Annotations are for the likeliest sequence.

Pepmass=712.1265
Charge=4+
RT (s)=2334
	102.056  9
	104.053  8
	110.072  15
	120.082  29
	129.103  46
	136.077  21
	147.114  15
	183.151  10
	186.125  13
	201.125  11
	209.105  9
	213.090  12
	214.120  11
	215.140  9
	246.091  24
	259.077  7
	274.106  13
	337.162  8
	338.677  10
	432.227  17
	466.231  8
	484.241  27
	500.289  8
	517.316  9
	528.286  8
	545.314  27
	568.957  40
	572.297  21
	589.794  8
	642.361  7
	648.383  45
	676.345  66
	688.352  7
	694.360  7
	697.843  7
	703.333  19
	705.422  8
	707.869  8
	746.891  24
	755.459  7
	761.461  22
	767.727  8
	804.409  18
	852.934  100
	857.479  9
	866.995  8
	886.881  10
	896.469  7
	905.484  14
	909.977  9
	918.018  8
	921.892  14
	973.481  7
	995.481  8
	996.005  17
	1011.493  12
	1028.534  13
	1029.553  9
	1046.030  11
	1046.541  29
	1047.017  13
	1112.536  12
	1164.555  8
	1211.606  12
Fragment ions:
- 102.056: Imm-E
- 104.053: Imm-M
- 120.082: Imm-F
- 129.103: y1-H2O
- 147.114: y1
- 274.106: TGD internal
- 432.227: b4
- 484.241: PLTGD internal
- 517.316: a5
- 528.286: b5-NH3
- 545.314: b5
- 568.957: y16³⁺
- 642.361: b6
- 648.383: y5
- 688.352: y13-H2O²⁺
- 707.869: precursor-NH3⁴⁺
- 746.891: y14²⁺
- 755.459: b7
- 767.727: y22³⁺
- 804.409: y15²⁺
- 852.934: y16²⁺
- 905.484: y8
- 1028.534: b10
- 1046.030: y20²⁺
Candidates:
1) LGFNIPLTGDIPDVGESSKN[Deamidated]AAEMLKK, probable
Chemical formula: C125H205N31O42S
Precursor mass error: +6.7 ppm
Cleavages seen: 11 of 26
Source protein: Branched-chain amino acid ABC transporter substrate-binding protein (C3Y92_15025, A0A4P6HST2)

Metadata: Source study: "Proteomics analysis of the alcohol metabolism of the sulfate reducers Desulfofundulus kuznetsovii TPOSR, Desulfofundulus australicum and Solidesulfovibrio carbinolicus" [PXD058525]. The sample: material: cells; genotype: wild type; treatment: electron donor: methanol; dose: 20 mM; medium: sulfate basal medium with cobalt and vitamin B12; time: mid-exponential phase. Enzymatic digestion was performed using trypsin. Fragment spectra were generated by HCD and measured on Orbitrap Exploris 480.